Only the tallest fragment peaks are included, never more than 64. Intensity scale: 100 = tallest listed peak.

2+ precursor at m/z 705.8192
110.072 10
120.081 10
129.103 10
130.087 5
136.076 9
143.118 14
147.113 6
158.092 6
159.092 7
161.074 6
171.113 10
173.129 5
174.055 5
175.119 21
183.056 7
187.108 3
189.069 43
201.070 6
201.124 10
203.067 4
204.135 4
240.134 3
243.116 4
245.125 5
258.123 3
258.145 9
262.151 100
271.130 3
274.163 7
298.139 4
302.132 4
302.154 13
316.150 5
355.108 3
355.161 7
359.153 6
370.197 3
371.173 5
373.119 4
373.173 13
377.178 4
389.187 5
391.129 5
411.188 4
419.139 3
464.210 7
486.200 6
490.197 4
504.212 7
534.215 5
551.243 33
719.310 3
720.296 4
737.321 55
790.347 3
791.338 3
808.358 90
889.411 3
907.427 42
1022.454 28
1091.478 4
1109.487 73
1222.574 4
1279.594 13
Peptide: MGISDVAWSSDSR 0.99
Modified residues: none
Formula: C58H91N17O22S
Precursor error: -0.5 ppm
Bond coverage: 12 of 12
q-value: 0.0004
Neutral mass: 1409.624 Da
Order not fixed by the main ion series: none
Peak annotations: 143.118 [int GI-CO], 158.092 [y1-NH3], 159.092 [imm W], 161.074 [a2], 171.113 [int GI], 173.129 [int IS-CO], 175.119 [y1], 189.069 [b2], 201.124 [int IS], 203.067 [int SD], 240.134 [int GIS-H2O], 245.125 [y2-NH3], 258.123 [int AW], 258.145 [int GIS], 262.151 [y2], 298.139 [int ISD-H2O], 302.154 [b3], 316.150 [int ISD], 371.173 [b4-H2O], 373.173 [int GISD], 377.178 [y3], 389.187 [b4], 464.210 [y4], 486.200 [b5-H2O], 504.212 [b5], 534.215 [y5-NH3], 551.243 [y5], 719.310 [y6-H2O], 720.296 [y6-NH3], 737.321 [y6], 790.347 [y7-H2O], 791.338 [y7-NH3], 808.358 [y7], 889.411 [y8-H2O], 907.427 [y8], 1022.454 [y9], 1091.478 [y10-H2O], 1109.487 [y10], 1222.574 [y11], 1279.594 [y12]

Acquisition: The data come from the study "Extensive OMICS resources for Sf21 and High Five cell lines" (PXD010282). Species listed for the study: Spodoptera frugiperda and Trichoplusia ni. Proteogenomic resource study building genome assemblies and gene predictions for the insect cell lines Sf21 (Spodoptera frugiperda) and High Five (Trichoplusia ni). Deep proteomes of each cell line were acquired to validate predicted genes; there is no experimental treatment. Recorded for this sample: strain: Sf21; material: cells; extract: tryptic peptides, high pH reversed-phase prefractionated; method: MaxQuant Andromeda peak list, HCD FTMS. Protease: trypsin. Multiply charged fragments may be listed at their singly charged m/z, since the data were charge-deconvoluted.